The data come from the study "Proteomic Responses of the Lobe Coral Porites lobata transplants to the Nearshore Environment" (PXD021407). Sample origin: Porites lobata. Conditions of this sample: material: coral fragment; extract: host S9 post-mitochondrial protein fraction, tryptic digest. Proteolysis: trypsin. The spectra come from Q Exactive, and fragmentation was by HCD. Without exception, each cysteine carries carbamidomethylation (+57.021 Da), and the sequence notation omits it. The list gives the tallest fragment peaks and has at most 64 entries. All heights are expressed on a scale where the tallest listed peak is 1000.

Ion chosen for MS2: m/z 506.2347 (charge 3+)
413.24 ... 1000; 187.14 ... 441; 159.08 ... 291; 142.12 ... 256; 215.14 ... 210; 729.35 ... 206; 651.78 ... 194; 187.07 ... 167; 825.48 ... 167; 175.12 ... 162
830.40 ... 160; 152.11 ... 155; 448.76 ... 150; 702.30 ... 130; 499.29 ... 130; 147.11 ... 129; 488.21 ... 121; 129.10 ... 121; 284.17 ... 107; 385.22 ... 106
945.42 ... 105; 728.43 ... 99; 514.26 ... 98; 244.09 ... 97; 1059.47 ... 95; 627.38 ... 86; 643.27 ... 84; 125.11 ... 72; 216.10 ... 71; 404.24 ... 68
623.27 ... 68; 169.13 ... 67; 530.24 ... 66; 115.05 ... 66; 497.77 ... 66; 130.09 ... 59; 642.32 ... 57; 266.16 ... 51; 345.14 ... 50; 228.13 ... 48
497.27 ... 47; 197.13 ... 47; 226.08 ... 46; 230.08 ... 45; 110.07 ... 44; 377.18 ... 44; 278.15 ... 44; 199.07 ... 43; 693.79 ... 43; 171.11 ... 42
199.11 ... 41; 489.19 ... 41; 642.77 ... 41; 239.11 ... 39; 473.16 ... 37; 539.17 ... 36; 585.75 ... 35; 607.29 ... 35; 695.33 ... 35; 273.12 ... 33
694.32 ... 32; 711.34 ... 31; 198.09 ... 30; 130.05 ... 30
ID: LTGGENDTSQETHK
Reliability: very strong, 99%
Modified residues: none
Error: +1.4 ppm
Matched intensity: 44%
Protein match: Dynein axonemal assembly factor 5 TPR repeats domain-containing protein (PLOB_00027268, A0ABN8NRC0)
What each peak is: a2 at 187.14; b2 at 215.14; y6 at 729.35; y12^2 at 651.78; y7 at 830.40; y13^2 at 702.30; y1 at 147.11; y1-18 at 129.10; y2 at 284.17; y3 at 385.22; y8 at 945.42; y4 at 514.26; int. GGE at 244.09; y9 at 1059.47; y12-17^2 at 643.27; int. TGG at 216.10; y11^2 at 623.27; y9^2 at 530.24; y1-17 at 130.09; y5 at 642.32; y2-18 at 266.16; int. SQE at 345.14; b2-18 at 197.13; int. GGE-18 at 226.08; imm H at 110.07; y13-17^2 at 693.79; y12-18^2 at 642.77; y10-18^2 at 585.75; y6-18 at 711.34; int. TGG-18 at 198.09